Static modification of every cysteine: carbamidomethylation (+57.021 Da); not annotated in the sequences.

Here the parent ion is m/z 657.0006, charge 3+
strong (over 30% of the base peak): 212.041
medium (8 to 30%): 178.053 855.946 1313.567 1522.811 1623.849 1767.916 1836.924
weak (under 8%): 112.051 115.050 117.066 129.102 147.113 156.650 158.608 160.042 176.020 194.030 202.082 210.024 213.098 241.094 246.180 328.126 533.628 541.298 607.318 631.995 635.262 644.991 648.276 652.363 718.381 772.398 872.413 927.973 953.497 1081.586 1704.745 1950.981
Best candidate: GGSGSTAQEIKDSVSYGVVK
Certainty: secure
Other possibilities: nothing close
Modified residues: none | Chemical formula: C83H137N23O32 | Intensity explained: 40% | Backbone bonds with an ion: 10 of 19 | Source protein: Fructose-bisphosphate aldolase class 2 (fbaA, P0AB72) | Protein positions: 266-285 | Neutral mass: 1967.980 Da | Peptide ends: one end was not made by the enzyme | Order taken from the database: A7-I10, D12-V14, S15-V18
Peak annotations: 147.113 (y1); 246.180 (y2); 652.363 (y6); 953.497 (y9); 1081.586 (y10); 541.298 (y10^2); 1522.811 (y14); 1623.849 (y15); 855.946 (y16^2); 1767.916 (y17); 927.973 (y18^2); 115.050 (b2); 202.082 (b3); 129.102 (y1-H2O); 1836.924 (y18-H2O); 241.094 (b4-H2O); 328.126 (b5-H2O)

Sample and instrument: Sample organism: Escherichia coli. Enzyme: trypsin. The data come from Q Exactive Plus. Processing: isotope clusters collapsed and converted to charge 1; other peaks left as measured.